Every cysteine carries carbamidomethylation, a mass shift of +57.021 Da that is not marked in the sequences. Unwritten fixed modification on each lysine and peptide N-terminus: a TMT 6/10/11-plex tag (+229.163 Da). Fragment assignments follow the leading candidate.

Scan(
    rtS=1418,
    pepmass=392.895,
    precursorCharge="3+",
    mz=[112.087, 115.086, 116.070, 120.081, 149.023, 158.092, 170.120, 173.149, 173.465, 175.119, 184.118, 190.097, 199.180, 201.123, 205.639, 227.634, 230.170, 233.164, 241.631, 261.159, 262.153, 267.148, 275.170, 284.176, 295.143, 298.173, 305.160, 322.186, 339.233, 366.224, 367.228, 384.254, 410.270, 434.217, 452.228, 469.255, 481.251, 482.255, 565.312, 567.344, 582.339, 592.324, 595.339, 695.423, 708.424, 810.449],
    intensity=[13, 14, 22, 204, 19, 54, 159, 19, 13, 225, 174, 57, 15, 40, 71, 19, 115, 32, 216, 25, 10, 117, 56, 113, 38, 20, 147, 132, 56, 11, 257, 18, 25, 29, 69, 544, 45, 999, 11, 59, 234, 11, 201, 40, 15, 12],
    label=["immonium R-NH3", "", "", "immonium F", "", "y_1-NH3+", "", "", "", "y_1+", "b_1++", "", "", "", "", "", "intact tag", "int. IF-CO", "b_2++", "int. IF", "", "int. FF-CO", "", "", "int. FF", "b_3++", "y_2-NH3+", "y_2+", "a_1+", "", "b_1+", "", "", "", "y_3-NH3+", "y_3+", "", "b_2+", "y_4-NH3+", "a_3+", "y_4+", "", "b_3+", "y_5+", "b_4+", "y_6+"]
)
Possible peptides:
1. HDLIFFR, probability 0.70
2. HDLLFFR, probability 0.25

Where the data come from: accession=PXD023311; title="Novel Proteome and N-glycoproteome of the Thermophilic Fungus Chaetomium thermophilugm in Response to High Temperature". The sample material stems from Thermochaetoides thermophila. Protease used: trypsin. MS2 spectra: HCD, acquired on Q Exactive Plus.